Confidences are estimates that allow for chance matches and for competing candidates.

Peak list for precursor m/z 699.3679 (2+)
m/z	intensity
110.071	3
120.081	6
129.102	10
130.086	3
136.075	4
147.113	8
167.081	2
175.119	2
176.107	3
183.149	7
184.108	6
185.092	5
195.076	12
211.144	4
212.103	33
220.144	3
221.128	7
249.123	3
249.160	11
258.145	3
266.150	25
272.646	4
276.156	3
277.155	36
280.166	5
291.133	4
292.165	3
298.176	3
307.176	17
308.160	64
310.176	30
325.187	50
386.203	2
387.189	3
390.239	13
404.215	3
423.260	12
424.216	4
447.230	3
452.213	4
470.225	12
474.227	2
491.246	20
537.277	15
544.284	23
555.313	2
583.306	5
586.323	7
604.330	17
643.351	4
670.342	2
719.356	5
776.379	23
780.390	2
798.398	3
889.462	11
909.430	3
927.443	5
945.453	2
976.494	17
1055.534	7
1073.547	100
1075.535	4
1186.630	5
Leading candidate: NPLPSIGDISQEK - 0.99
Modified residues: none; Bonds covered: 11 of 12; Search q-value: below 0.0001
Marked peaks: 129.10 (y1-H2O+); 130.09 (y1-NH3+); 147.11 (y1+); 167.08 (internal PS-H2O); 183.15 (internal PL-CO); 184.11 (a2+); 185.09 (internal PS); 195.08 (b2-NH3+); 211.14 (internal PL); 212.10 (b2+); 258.15 (y2-H2O+); 276.16 (y2+); 280.17 (internal LPS-H2O); 298.18 (internal LPS); 307.18 (b3-H2O+); 308.16 (b3-NH3+); 325.19 (b3+); 386.20 (y3-H2O+); 387.19 (y3-NH3+); 404.22 (y3+); 470.23 (internal PSIGD); 491.25 (y4+); 537.28 (y10++); 583.31 (internal PSIGDI); 586.32 (y5-H2O+); 604.33 (y5+); 719.36 (y6+); 776.38 (y7+); 889.46 (y8+); 976.49 (y9+); 1055.53 (y10-H2O+); 1073.55 (y10+); 1186.63 (y11+)

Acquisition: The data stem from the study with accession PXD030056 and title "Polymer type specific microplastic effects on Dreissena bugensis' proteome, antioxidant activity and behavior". Material from Dreissena rostriformis bugensis was analysed. Conditions of this sample: material: digestive gland. Digestion of the proteins employed trypsin. Data acquired on Q Exactive HF-X.